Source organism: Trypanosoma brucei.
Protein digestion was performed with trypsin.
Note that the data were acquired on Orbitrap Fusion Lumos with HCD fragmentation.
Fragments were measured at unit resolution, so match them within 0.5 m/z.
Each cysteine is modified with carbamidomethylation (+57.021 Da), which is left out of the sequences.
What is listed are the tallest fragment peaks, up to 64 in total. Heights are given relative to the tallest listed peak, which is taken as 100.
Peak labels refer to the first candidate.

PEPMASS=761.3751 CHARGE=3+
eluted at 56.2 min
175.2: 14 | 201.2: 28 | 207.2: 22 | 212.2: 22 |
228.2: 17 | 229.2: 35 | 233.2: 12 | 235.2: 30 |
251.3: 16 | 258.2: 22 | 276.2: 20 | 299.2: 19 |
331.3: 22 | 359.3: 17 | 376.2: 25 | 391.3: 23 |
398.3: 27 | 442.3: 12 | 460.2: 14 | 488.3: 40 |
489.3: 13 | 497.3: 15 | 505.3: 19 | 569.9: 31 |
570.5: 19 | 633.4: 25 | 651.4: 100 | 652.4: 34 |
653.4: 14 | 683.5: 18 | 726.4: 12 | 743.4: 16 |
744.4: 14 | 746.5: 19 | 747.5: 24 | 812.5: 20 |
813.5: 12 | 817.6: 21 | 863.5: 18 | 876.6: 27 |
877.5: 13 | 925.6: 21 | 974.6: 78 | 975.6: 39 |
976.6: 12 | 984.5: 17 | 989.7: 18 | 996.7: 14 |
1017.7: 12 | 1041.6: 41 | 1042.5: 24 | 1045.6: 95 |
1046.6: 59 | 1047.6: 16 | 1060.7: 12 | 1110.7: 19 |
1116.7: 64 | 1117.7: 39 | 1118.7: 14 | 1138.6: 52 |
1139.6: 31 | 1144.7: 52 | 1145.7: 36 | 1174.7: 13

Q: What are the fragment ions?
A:
y5: 651.4
b9: 1045.6
b8: 974.6
b9 iso1: 1046.6
b10: 1144.7
y10: 1138.6
y9: 1041.6
b8 iso1: 975.6
b10 iso1: 1145.7
b2: 229.2
y5 iso1: 652.4
y10++: 569.9
y10 iso1: 1139.6
a2: 201.2
y5-H2O: 633.4
y9 iso1: 1042.5
y3: 391.3
y2: 276.2
y8: 984.5
a9: 1017.7

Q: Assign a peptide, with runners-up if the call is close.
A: VELFDRVDAVPGGFEPYDEK
Probability correct: 98%
Also possible: n/a

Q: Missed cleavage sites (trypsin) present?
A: 1 altogether: after R6.

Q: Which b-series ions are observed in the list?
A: b2, b8, b9 and b10.

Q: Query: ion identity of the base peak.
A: m/z 651.4 is due to y5, that is, the last 5 residues (PYDEK), charge 1+.